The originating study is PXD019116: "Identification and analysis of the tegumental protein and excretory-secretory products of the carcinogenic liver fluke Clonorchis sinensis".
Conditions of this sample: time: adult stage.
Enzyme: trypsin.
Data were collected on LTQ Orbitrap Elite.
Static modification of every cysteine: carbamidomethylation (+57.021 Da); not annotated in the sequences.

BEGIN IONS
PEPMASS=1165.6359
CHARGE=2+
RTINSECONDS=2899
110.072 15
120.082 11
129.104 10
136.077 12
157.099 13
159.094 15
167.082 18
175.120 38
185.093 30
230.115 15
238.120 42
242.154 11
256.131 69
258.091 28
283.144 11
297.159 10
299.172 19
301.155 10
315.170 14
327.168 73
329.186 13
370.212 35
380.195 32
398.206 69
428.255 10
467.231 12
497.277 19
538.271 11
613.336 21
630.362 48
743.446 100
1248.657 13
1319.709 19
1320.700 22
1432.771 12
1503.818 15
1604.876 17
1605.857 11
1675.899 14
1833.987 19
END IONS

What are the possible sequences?
- PSAAAVSAATAIAGSFVDIPTSGLR (99%)

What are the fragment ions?
| m/z | ion |
|---|---|
| 120.082 | immonium F |
| 157.099 | a2 |
| 167.082 | b2-H2O |
| 175.120 | y1 |
| 185.093 | b2 |
| 230.115 | int. SAA |
| 238.120 | b3-H2O |
| 256.131 | b3 |
| 299.172 | a4 |
| 315.170 | int. AATA |
| 327.168 | b4 |
| 329.186 | int. AAVS |
| 370.212 | a5 |
| 380.195 | b5-H2O |
| 398.206 | b5 |
| 497.277 | b6 |
| 613.336 | y6-NH3 |
| 630.362 | y6 |
| 743.446 | y7 |
| 1248.657 | y12 |
| 1319.709 | y13 |
| 1503.818 | y15 |
| 1604.876 | y16 |
| 1675.899 | y17 |
| 1833.987 | y19 |

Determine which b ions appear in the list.
b2, b3, b4, b5 and b6.

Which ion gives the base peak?
The signal at m/z 743.446 is annotated y7: the last 7 residues (IPTSGLR), charge 1+.

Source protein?
Acetyltransferase component of pyruvate dehydrogenase complex (CSKR_101267, A0A8T1LWS5, Clonorchis sinensis), residues 261 to 285; the same sequence is also encoded elsewhere (other genes: 1).

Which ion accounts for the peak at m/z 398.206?
The signal at m/z 398.206 corresponds to b5, namely the first 5 residues (PSAAA), charge 1+.